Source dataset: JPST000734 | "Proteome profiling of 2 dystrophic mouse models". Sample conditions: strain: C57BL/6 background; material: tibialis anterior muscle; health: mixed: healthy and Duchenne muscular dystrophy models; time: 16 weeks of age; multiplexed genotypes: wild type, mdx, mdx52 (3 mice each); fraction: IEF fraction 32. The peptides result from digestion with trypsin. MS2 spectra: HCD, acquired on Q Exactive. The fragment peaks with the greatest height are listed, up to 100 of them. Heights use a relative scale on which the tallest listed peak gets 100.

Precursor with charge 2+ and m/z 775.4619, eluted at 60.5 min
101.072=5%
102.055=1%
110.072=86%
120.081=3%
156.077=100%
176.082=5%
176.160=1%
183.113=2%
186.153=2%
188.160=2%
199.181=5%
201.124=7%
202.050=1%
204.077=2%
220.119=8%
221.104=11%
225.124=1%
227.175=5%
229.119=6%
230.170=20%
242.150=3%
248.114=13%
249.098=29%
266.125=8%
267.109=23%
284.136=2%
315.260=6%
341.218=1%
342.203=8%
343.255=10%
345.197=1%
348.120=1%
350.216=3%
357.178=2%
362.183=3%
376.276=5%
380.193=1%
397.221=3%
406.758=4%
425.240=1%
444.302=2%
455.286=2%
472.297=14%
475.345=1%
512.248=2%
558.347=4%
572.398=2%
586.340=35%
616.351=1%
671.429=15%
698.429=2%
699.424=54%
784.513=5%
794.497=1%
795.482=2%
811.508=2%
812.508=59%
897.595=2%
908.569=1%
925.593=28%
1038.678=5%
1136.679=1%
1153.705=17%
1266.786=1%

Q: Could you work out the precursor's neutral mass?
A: Applying (m/z − 1.00728) × 2 yields 1548.909 Da.

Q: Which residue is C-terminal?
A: H, histidine.

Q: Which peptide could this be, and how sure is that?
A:
* [+229.1629]-LENLLLLDLQH	99%

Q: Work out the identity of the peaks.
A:
m/z 156.077: y(1)
m/z 284.136: y(2)
m/z 397.221: y(3)
m/z 512.248: y(4)
m/z 343.255: b(1)
m/z 472.297: b(2)
m/z 586.340: b(3)
m/z 699.424: b(4)
m/z 812.508: b(5)
m/z 925.593: b(6)
m/z 1038.678: b(7)
m/z 1153.705: b(8)
m/z 1266.786: b(9)
m/z 266.125: y(2)-H2O
m/z 267.109: y(2)-NH3
m/z 380.193: y(3)-NH3
m/z 794.497: b(5)-H2O
m/z 795.482: b(5)-NH3
m/z 908.569: b(6)-NH3
m/z 1136.679: b(8)-NH3
m/z 315.260: a(1)
m/z 444.302: a(2)
m/z 558.347: a(3)
m/z 671.429: a(4)
m/z 784.513: a(5)
m/z 897.595: a(6)
m/z 199.181: internal-LL-CO
m/z 201.124: internal-LD-CO
m/z 227.175: internal-LL
m/z 229.119: internal-LD
m/z 242.150: internal-LQ
m/z 341.218: internal-NLL
m/z 342.203: internal-LLD
m/z 357.178: internal-ENL
m/z 455.286: internal-LLLD
m/z 101.072: immonium Q
m/z 102.055: immonium E
m/z 110.072: immonium H
m/z 230.170: intact tag

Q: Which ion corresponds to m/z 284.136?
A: m/z 284.136 represents y(2), namely the last 2 residues (QH), charge 1+.